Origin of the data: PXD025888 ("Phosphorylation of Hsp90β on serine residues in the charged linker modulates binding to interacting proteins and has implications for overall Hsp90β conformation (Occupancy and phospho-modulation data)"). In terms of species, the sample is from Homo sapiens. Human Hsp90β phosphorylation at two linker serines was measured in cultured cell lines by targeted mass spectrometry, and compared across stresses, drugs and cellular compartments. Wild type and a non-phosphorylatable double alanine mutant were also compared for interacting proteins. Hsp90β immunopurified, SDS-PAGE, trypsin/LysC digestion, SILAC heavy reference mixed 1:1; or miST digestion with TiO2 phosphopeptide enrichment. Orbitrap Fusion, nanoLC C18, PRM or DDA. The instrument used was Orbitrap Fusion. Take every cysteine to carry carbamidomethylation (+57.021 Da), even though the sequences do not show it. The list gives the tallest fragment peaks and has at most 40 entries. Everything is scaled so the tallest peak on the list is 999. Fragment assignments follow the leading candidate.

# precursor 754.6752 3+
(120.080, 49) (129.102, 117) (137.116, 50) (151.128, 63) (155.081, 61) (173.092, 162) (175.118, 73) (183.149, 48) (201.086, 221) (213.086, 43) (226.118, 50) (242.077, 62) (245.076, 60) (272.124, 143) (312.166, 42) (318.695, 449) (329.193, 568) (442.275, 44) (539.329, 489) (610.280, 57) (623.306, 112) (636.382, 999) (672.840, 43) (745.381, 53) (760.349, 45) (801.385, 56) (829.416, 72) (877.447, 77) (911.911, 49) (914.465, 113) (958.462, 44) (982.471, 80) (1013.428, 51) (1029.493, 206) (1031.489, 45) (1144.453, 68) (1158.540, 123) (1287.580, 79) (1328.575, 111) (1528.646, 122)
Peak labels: [(175.118, "y1"), (329.193, "y3"), (442.275, "y4"), (539.329, "y5"), (636.382, "y6"), (318.695, "y6 2+"), (201.086, "b2"), (272.124, "b3"), (801.385, "b7"), (914.465, "b8"), (1029.493, "b9"), (1158.540, "b10"), (1287.580, "b11"), (312.166, "y3-NH3"), (877.447, "y9-H3PO4"), (982.471, "y18-H3PO4 2+"), (1528.646, "b14-H3PO4"), (173.092, "a2"), (155.081, "internal-PG"), (213.086, "internal-DP"), (245.076, "internal-DE")]
Putative peptide: AEALMRELDEEGS[Phospho]DPPLPGR - 0.99
Molecular formula: C91H149N26O37PS; Precursor mass error: +0.1 ppm; Intensity explained: 78%; Bond coverage: 12 of 19; Neutral mass: 2261.004 Da